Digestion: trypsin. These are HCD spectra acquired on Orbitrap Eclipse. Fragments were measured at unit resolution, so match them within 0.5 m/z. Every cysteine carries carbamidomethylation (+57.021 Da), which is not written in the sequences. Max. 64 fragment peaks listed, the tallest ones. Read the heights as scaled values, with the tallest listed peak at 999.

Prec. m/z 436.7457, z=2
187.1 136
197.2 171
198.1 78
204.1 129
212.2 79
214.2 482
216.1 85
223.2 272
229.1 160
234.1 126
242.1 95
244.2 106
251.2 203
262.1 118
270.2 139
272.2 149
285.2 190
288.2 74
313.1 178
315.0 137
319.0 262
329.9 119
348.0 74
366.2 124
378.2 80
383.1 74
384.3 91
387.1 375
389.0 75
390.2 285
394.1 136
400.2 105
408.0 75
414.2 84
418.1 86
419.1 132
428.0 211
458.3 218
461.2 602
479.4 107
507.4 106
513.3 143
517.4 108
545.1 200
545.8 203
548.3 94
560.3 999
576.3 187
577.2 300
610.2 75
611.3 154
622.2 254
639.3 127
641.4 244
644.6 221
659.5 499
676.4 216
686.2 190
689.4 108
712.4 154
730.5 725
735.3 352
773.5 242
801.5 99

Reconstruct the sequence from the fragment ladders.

Neutral precursor mass: 871.477 Da, from m/z 436.7457 at charge 2+.

From the C-terminus, the y series, with water plus one proton (19.018) as its origin:
y2 262.1: +243.1 = possibly D + K/Q, or E + N, or G + W, or R + S (order not shown)
y3 319.0: +56.9 = G
y4 390.2: +71.2 = A
y5 461.2: +71.0 = A
y6 560.3: +99.1 = V
y7 659.5: +99.2 = V
y8 730.5: +71.0 = A
y9 801.5: +71.0 = A
Last y ion to MH+: 71.0 = A

With a proton (1.007) as the starting point, the b ladder from the N-terminus reads:
b? 214.2: +213.2 = possibly G + R, or N + V (order not shown)
b? 313.1: +98.9 = V
b? 611.3: +298.2 = residues left unassigned
Remainder from the last b ion to MH+ minus water: 243.2 = possibly D + K/Q, or E + N, or G + W, or R + S (order not shown)

From these steps alone: AAAVVAAG(243.1 Da).

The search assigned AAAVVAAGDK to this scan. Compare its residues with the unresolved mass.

243.1: DK, 243.122 by calculation
Total: 871.476 Da calculated, 871.477 Da from the precursor.

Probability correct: 0.99
Identified fragments:
  214.2 b3
  262.1 y2
  285.2 a4
  313.1 b4
  319.0 y3
  390.2 y4
  428.0 prec-H2O^2
  461.2 y5
  560.3 y6
  611.3 b8
  641.4 y7-H2O
  659.5 y7
  712.4 y8-H2O
  730.5 y8
  801.5 y9